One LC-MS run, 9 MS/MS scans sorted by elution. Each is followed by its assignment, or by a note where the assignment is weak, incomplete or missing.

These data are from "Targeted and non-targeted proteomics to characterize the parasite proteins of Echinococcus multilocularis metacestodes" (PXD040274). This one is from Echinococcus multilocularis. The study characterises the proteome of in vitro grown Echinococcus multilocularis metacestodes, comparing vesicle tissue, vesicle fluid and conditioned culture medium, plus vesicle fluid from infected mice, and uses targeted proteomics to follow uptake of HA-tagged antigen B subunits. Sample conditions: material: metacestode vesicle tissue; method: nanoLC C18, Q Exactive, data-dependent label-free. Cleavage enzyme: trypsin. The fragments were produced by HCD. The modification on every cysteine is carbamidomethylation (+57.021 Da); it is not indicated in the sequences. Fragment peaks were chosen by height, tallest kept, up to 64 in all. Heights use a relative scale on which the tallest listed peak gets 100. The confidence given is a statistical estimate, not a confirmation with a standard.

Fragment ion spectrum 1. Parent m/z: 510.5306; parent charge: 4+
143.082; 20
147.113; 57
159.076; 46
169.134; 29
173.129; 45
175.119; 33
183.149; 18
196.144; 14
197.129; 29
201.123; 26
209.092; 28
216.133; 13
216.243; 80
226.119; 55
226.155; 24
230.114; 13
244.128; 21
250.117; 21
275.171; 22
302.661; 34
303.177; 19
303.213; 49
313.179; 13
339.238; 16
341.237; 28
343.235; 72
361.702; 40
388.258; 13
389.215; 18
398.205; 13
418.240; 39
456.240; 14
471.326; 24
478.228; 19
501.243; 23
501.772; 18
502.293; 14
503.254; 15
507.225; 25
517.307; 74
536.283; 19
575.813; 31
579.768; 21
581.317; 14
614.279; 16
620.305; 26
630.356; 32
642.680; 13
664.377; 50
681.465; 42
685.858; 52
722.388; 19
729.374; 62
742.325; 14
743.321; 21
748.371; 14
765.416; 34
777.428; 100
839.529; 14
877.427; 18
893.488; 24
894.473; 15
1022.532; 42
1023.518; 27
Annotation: 147.113 is y1 +K, 343.235 is y3 +PV, 471.326 is y4 +K, 681.465 is y6 +PI, 341.237 is y6++, 839.529 is y8 +SA, 581.317 is y16+++, 642.680 is y18+++ +SP, 201.123 is b2 +LS, 173.129 is a2
Match: LSPKGDEESKESAPIKPVK
Estimated probability: 0.90
Elemental formula: C89H151N23O31 | Precursor mass error: -0.7 ppm | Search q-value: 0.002 | Order taken from the database: K4-E11, S12-A13, P14-I15, P17-V18
Likely also present: ASGYKEQTFVDRK (3+, m/z 510.27): 159.076 is b2, 303.213 is y2, 418.240 is y3, 517.307 is y4, 664.377 is y5, 893.488 is y7, 1022.532 is y8

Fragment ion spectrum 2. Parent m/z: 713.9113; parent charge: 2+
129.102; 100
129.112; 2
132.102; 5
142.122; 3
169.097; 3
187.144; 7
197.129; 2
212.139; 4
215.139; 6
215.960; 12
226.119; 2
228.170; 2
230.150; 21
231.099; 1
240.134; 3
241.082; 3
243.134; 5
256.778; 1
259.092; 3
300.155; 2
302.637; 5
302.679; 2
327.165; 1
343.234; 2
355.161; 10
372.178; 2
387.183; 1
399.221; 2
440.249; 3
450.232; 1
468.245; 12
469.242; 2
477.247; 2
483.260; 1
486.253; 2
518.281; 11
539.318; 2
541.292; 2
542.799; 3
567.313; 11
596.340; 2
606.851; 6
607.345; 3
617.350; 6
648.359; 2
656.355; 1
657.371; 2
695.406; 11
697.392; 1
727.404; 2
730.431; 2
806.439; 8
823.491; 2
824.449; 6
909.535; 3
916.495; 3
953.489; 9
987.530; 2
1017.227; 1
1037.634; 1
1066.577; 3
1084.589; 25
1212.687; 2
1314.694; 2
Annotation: -
Match: no reliable match

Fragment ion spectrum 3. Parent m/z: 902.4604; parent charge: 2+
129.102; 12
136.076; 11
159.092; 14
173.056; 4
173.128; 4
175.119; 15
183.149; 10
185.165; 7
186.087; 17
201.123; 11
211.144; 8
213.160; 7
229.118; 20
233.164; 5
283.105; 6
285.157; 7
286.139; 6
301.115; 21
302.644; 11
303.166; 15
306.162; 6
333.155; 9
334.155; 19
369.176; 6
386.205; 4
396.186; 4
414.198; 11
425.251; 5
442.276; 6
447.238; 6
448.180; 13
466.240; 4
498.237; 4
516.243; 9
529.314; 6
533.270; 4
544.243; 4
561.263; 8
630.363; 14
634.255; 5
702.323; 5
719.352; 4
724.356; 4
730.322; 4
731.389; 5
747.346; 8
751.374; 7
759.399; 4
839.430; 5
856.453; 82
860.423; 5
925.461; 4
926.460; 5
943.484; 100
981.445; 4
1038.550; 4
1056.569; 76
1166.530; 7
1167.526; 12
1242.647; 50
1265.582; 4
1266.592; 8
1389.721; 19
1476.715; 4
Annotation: -
Match: none found
Seems to contain ions of: LDGQFWLSPETSGPIR (2+, m/z 901.96): 175.119 is y1, 229.118 is b2, 286.139 is b3, 414.198 is b4, 442.276 is y4, 561.263 is b5, 747.346 is b6, 759.399 is y7, 856.453 is y8, 943.484 is y9, 1056.569 is y10, 1242.647 is y11, 1389.721 is y12

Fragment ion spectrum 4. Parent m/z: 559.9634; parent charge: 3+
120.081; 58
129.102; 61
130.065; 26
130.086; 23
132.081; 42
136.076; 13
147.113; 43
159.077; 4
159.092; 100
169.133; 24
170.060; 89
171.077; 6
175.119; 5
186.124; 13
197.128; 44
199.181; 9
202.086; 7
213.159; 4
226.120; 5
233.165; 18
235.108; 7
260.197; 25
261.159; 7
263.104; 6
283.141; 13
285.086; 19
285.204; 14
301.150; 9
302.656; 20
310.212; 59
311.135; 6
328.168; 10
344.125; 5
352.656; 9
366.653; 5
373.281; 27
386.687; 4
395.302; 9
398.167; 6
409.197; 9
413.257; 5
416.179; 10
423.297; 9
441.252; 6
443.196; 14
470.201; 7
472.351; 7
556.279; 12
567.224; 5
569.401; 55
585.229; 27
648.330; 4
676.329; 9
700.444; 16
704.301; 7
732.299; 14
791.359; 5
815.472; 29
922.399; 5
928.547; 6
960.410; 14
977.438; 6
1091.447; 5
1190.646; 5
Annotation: -
Match: no reliable match
Seems to contain ions of: WDGKDFLDMPVLIK (3+, m/z 559.63): 147.113 is y1, 260.197 is y2, 373.281 is y3, 472.351 is y4, 569.401 is y5, 700.444 is y6, 815.472 is y7, 928.547 is y8, 977.438 is b8, 1190.646 is y10

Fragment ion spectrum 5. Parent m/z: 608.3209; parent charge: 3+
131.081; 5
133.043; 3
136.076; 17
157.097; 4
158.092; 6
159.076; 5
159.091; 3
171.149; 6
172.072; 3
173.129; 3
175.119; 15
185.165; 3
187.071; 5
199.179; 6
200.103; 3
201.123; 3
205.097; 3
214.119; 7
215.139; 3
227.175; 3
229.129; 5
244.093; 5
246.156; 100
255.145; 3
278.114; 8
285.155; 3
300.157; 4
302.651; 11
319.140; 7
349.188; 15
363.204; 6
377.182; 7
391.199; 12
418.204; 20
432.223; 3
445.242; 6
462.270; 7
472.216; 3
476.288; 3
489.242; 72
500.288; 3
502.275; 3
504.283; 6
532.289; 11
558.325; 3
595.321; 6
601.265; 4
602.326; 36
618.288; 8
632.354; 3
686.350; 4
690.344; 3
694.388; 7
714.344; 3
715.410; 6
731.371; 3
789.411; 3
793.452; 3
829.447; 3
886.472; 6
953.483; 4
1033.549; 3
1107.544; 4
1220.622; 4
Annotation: 175.119 is y1 +R, 246.156 is y2 +A, 418.204 is y4 +GD, 489.242 is y5 +A, 602.326 is y6 +I, 715.410 is y7 +L, 829.447 is y8 +N, 886.472 is y9 +G, 1033.549 is y10 +F, 157.097 is b2 +VG, 214.119 is b3 +G, 377.182 is b4 +Y, 789.411 is b8, 1107.544 is b11 +FGN, 1220.622 is b12 +L, 158.092 is y1-NH3, 229.129 is y2-NH3, 472.216 is y5-NH3, 349.188 is a4, 159.076 is GE-CO internal, 172.072 is GN internal, 187.071 is GE internal, 199.179 is IL-CO internal, 205.097 is FG internal, 227.175 is IL internal, 244.093 is AGD internal, 278.114 is GGY internal, 285.155 is GNL internal, 300.157 is LGE internal, 319.140 is FGN internal, 391.199 is GGYI internal, 432.223 is FGNL internal, 136.076 is imm Y
Match: VGGYILGEFGNLIAGDAR with an M+1 precursor
Estimated probability: 0.90
Elemental formula: C82H128N22O25 | Order taken from the database: V1-G2, I5-E8, G15-D16

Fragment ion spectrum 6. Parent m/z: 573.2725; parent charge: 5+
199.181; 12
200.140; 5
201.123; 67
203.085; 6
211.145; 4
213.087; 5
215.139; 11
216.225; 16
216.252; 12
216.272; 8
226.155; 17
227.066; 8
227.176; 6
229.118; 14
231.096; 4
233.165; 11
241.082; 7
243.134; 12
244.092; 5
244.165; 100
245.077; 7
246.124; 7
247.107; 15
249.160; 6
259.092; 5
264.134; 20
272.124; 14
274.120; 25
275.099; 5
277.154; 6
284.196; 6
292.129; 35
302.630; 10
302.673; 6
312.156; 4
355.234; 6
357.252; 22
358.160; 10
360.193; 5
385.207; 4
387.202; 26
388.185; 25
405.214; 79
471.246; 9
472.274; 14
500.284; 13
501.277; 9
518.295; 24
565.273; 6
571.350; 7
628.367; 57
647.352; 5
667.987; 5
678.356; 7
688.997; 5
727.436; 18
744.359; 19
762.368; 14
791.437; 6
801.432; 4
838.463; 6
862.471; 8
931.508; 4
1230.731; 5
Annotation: -
Match: unknown

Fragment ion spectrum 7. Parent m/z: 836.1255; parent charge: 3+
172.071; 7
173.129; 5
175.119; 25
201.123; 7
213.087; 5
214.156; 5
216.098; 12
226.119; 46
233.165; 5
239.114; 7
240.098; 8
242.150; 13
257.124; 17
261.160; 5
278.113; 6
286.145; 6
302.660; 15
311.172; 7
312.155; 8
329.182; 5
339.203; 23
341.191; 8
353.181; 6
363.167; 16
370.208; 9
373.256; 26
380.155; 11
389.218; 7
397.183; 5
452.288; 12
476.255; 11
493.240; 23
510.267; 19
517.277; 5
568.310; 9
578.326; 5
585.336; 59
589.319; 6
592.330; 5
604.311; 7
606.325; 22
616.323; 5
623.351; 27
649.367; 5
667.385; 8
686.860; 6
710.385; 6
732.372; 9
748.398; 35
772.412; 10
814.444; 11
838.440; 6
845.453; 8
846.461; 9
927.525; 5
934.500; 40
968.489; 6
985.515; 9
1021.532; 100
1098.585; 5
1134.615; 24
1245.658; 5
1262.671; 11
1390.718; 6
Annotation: -
Match: no peptide assigned

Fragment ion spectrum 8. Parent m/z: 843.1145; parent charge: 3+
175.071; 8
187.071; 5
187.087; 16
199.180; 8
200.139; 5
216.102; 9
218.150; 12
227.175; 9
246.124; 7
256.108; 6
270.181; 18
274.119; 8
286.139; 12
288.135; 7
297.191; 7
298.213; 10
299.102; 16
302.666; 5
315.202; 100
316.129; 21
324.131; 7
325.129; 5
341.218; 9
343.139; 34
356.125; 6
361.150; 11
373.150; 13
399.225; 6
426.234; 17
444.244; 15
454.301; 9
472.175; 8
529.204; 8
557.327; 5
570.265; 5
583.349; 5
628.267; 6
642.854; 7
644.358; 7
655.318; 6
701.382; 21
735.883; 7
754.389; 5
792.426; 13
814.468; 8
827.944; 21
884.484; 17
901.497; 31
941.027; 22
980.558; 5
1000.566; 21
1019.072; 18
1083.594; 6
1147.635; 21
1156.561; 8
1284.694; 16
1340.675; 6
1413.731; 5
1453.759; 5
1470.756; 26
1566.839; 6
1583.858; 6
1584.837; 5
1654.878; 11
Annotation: 218.150 is y2 +AK, 315.202 is y3 +P, 444.244 is y4 +E, 557.327 is y5 +I, 644.358 is y6 +S, 701.382 is y7 +G, 814.468 is y8 +L, 901.497 is y9 +S, 1000.566 is y10 +V, 1147.635 is y11 +F, 1284.694 is y12 +H, 642.854 is y12++, 1413.731 is y13 +E, 1470.756 is y14 +G, 735.883 is y14++, 792.426 is y15++ +I, 1654.878 is y16 +A, 827.944 is y16++, 884.484 is y17++ +I, 941.027 is y18++ +L, 1019.072 is y20++ +GV, 1083.594 is y21++ +E, 175.071 is b2 +SS, 361.150 is b3 +W, 200.139 is y2-H2O, 297.191 is y3-H2O, 426.234 is y4-H2O, 399.225 is y8-NH3++, 343.139 is b3-H2O, 529.204 is b5-H2O, 628.267 is b6-H2O, 187.071 is EG internal, 199.180 is LI-CO internal, 227.175 is LI internal, 246.124 is SW-CO internal, 256.108 is SW-H2O internal, 270.181 is GVL internal, 274.119 is SW internal, 286.139 is EGV internal, 288.135 is WE-CO internal, 298.213 is LIA internal, 316.129 is WE internal, 324.131 is GEH internal, 373.150 is WEG internal
Match: SSWEGVLIAIGEHFVSLGSIEPAK with an M+1 precursor
Estimated probability: 0.90
Elemental formula: C116H180N28O35 | Order taken from the database: G5-V6, A23-K24

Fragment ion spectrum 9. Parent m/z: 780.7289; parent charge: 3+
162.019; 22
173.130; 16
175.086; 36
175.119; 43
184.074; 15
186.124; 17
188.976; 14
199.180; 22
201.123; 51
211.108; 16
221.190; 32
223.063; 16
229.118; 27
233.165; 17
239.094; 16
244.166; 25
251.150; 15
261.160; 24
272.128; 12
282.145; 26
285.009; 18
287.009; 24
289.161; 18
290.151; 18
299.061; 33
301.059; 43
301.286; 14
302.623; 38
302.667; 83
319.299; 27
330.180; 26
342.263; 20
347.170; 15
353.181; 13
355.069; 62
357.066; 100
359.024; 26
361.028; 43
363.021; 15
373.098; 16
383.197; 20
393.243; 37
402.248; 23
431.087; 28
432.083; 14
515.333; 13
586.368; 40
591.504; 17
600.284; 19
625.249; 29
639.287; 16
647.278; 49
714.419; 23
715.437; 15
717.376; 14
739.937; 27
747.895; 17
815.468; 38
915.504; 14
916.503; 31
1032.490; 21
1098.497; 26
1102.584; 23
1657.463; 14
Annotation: -
Match: unknown